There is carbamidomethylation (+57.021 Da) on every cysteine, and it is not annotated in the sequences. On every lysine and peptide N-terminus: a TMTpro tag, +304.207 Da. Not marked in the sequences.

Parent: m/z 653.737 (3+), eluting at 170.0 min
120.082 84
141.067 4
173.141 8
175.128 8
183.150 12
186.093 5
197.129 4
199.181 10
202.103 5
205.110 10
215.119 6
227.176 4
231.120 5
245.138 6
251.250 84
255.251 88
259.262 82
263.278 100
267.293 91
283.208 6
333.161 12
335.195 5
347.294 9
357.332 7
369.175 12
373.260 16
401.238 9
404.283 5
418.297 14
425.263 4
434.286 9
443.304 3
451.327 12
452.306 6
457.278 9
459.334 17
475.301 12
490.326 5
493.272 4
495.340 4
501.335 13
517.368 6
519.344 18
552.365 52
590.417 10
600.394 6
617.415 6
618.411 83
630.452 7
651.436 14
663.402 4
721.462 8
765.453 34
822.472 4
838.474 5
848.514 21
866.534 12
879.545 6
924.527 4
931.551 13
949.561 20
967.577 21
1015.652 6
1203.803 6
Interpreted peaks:
- imm F, 120.08
- b1, 418.30
- y1-NH3, 434.29
- b2-H2O, 501.34
- b2, 519.34
- y2, 552.37
- a3, 590.42
- b3-H2O, 600.39
- b3, 618.41
- y3, 651.44
- b5-H2O, 848.51
- b5, 866.53
- y5, 879.55
- b6-H2O, 949.56
- b6, 967.58
Candidates, best first: {"LTVFTTLIDVTK": 0.99}
Modified residues: only the fixed ones | Elemental formula: C79[13C]14H157N15[15N]4O25 | Monoisotopic mass: 1958.1949 Da | Cleavages seen: 8 of 11 | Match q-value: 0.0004 | Source protein: Acid ceramidase (Asah1, A0A9J7EZ11) | Species: Cricetulus griseus | Precursor neutral mass: 1958.189 Da

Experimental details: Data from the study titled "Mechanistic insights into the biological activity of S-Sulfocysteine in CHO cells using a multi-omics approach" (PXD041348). The sample is from Cricetulus griseus. Cleaved with trypsin. Acquisition instrument: timsTOF Pro.